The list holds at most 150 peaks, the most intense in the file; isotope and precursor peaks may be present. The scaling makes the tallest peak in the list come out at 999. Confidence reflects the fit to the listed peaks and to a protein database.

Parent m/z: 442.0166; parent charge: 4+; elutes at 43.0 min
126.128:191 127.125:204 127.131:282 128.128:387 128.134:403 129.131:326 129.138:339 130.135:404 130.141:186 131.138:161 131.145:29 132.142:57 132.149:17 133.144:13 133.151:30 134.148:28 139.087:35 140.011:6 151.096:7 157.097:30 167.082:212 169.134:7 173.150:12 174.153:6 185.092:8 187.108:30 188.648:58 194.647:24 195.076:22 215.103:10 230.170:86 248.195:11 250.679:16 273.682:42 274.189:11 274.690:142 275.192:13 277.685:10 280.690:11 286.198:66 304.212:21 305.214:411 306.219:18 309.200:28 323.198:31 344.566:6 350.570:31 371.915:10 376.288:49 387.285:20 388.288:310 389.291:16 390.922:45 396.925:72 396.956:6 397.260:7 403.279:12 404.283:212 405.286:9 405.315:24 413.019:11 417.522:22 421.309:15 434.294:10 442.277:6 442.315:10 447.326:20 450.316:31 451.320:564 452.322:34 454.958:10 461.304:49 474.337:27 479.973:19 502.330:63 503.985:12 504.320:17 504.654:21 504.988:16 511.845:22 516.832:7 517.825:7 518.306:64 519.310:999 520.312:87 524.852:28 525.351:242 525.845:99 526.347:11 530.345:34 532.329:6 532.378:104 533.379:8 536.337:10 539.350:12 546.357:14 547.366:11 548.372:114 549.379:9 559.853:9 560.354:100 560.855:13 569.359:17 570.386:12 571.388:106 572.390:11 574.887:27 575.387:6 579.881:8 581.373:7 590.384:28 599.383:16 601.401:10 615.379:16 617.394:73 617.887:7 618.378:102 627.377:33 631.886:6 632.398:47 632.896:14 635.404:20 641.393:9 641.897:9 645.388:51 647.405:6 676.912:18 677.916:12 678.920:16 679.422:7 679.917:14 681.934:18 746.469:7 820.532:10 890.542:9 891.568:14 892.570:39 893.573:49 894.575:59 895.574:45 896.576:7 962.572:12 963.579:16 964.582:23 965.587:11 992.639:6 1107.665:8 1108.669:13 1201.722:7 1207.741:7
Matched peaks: y1 = 451.320, y2 = 548.372, y2²⁺ = 274.690, b1 = 404.283, b2 = 519.310, b3 = 618.378, b4²⁺ = 525.845, y1-NH3 = 434.294, y3-H3PO4 = 617.394, y3-H3PO4²⁺ = 309.200, y4-H3PO4²⁺ = 525.351, y5-H3PO4²⁺ = 574.887, y6-H3PO4²⁺ = 632.398, b5-H3PO4²⁺ = 560.354, a1 = 376.288, a3 = 590.384, precursor-H3PO4⁴⁺ = 417.522, internal-DV-CO = 187.108, internal-DV = 215.103, internal-VK[TMTpro] = 532.378, internal-DVK[TMTpro] = 647.405, tag ion = 305.214, reporter = 126.128, reporter = 127.125, reporter = 127.131, reporter = 128.128, reporter = 128.134, reporter = 129.131, reporter = 129.138, reporter = 130.135, reporter = 130.141, reporter = 131.138, reporter = 131.145, reporter = 132.142, reporter = 132.149, reporter = 133.144, reporter = 133.151, reporter = 134.148, y2²⁺ iso1 = 275.192, tag ion iso1 = 306.219, b1 iso1 = 405.286, y1 iso1 = 452.322, b2 iso1 = 520.312, b4²⁺ iso1 = 526.347, internal-VK[TMTpro] iso1 = 533.379, y2 iso1 = 549.379, b5-H3PO4²⁺ iso1 = 560.855, y5-H3PO4²⁺ iso1 = 575.387, y6-H3PO4²⁺ iso1 = 632.896
Peptide: [TMTpro]-VDVK[TMTpro]S[Phospho]PK[TMTpro] (confidence 0.99)
Matched intensity: 72% | Backbone bonds with an ion: 6 of 6 | Source protein: Neuroblast differentiation-associated protein AHNAK (AHNAK, Q09666) | Residues: 5073-5079

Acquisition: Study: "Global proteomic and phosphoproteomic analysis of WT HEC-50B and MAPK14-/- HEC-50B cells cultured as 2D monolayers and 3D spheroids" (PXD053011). The sample was prepared from Homo sapiens. Conditions of this sample: strain: HEC-50B; material: cells; time: 12 days culture; extract: phosphopeptides (Fe-NTA enrichment); mixed conditions: wild type and MAPK14 knockout, 2D monolayer and 3D spheroid; fraction: 4. The proteins underwent trypsin digestion. Tandem mass spectra were obtained on Orbitrap Exploris 480 by means of HCD fragmentation.